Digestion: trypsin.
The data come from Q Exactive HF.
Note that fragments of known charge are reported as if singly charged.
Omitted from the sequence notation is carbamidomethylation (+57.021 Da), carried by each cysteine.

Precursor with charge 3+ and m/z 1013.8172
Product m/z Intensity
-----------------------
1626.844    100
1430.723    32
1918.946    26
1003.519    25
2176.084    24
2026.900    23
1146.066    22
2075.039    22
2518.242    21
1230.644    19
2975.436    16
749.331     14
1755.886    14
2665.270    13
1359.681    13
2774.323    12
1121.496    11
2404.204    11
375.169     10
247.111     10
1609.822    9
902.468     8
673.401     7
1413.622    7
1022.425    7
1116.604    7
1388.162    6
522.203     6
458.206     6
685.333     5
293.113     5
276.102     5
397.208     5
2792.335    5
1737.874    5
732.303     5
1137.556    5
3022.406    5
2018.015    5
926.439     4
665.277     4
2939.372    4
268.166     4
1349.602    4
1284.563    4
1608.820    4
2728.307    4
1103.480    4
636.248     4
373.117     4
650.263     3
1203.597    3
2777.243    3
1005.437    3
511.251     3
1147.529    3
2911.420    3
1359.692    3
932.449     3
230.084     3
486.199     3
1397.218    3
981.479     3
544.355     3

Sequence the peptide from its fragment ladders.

Precursor at m/z 1013.8172 and 3+, hence neutral mass 3038.430 Da.

Beginning at water plus a proton (19.018), read the y ions from the C-terminus:
y(n) 544.355: +525.337 = a gap, not read here
y(n) 673.401: +129.046 = E
y(n) 902.468: +229.067 = a gap that may be D + N (this step gives no order)
y(n) 1003.519: +101.051 = T
y(n) 1116.604: +113.085 = L/I
y(n) 1230.644: +114.040 = N
y(n) 1359.681: +129.037 = E
y(n) 1430.723: +71.042 = A
y(n) 1626.844: +196.121 = a gap that may be P + V (this step gives no order)
y(n) 1755.886: +129.042 = E
y(n) 1918.946: +163.060 = Y
y(n) 2018.015: +99.069 = V
y(n) 2075.039: +57.024 = G
y(n) 2176.084: +101.045 = T
y(n) 2404.204: +228.120 = a gap that may be D + L/I, or E + V (this step gives no order)
y(n) 2518.242: +114.038 = N
y(n) 2665.270: +147.028 = M(+15.99)
What is left from the last y ion to MH+: 374.17 = a gap, not read here

Stepping through the b ions from the N-terminus, beginning from a proton (1.007):
b2 247.111: +246.104 = a gap that may be M(+15.99) + V (this step gives no order)
b3 375.169: +128.058 = Q
b4 522.203: +147.034 = M(+15.99)
b5 636.248: +114.045 = N
b6 749.331: +113.083 = L/I
b(n) 1022.425: +273.094 = a gap that may be S + W (this step gives no order)
b(n) 1121.496: +99.071 = V
b(n) 1284.563: +163.067 = Y

From b 749.331, y 2176.084 and the neutral mass: 115.03 = D

These singly charged ions give only part of the sequence: [246.104]QM(ox)NLDTGVYE[196.121]AENLT[229.067]E[525.337]. I and L are not distinguished.

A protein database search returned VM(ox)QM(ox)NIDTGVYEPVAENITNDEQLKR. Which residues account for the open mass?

246.104 = VM(ox) (calculated 246.104)
196.121 = PV (calculated 196.121)
229.067 = ND (calculated 229.070)
525.337 = QLKR (calculated 525.339)
The whole peptide comes to 3038.433 Da, against 3038.430 measured.

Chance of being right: 0.99
Fragment assignments: 247.11 b2; 268.17 int PVA; 276.10 int M(ox)Q; 293.11 int YE; 375.17 b3; 397.21 int EPVA; 458.21 b4-CH4SO; 511.25 int PVAEN; 522.20 b4; 544.36 y4; 636.25 b5; 673.40 y5; 685.33 b6-CH4SO; 732.30 b6-NH3; 749.33 b6; 902.47 y7; 1003.52 y8; 1022.43 b9; 1103.48 b10-H2O; 1116.60 y9; 1121.50 b10; 1137.56 y20-NH3^2; 1146.07 y20^2; 1230.64 y10; 1284.56 b11; 1349.60 b12-CH4SO; 1359.68 y11; 1388.16 y24-H2O^2; 1430.72 y12; 1608.82 y14-H2O; 1609.82 y14-NH3; 1626.84 y14; 1737.87 y15-H2O; 1755.89 y15; 1918.95 y16; 2018.02 y17; 2075.04 y18; 2176.08 y19; 2404.20 y21; 2518.24 y22; 2665.27 y23